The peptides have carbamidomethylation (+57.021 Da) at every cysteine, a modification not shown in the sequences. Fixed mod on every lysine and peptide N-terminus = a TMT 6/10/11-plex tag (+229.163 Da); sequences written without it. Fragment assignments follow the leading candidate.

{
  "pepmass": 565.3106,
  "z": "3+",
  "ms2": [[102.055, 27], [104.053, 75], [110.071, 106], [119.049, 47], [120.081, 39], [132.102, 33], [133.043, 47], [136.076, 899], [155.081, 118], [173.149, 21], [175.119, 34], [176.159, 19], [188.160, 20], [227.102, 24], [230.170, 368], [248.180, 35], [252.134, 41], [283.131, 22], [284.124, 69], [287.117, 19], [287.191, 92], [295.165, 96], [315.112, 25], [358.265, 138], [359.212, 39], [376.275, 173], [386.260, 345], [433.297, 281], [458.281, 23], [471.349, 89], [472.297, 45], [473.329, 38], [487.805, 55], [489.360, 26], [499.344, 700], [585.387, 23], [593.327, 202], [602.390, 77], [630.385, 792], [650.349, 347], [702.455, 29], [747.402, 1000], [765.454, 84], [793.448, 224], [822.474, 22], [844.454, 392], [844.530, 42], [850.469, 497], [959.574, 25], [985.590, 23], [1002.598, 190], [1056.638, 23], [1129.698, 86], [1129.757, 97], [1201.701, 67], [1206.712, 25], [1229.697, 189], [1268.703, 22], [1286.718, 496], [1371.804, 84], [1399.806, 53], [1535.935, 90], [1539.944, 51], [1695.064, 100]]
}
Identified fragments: 376.275 y1, 433.297 y2, 593.327 y3, 650.349 y4, 747.402 y5, 844.454 y6, 287.191 b1, 386.260 b2, 499.344 b3, 630.385 b4, 793.448 b5, 850.469 b6, 358.265 a2, 471.349 a3, 602.390 a4, 765.454 a5, 822.474 a6, 155.081 int GP, 252.134 int GPP, 315.112 int PGC, 104.053 immonium M, 133.043 immonium C(cam), 136.076 immonium Y, 230.170 whole tag
Interpretation: GVLMYGPPGCGK
Est. probability: 99%
Theoretical neutral mass: 1692.9097 Da
Error: +0.2 ppm
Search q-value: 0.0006
Protein match: 26S proteasome regulatory subunit 6B (PSMC4, P43686)

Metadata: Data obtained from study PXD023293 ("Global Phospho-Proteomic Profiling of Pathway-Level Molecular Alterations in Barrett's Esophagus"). The sample comes from Homo sapiens. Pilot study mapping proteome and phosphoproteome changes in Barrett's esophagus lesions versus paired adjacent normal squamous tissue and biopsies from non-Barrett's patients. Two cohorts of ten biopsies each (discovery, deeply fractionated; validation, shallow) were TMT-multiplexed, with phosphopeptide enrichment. The sample: material: esophageal biopsy; multiplexed: Barrett's esophagus, paired adjacent normal and non-Barrett's control biopsies. Protease for the digest: trypsin. Which instrument? Q Exactive HF-X. Charge deconvolution was applied to those fragments whose charge was readable.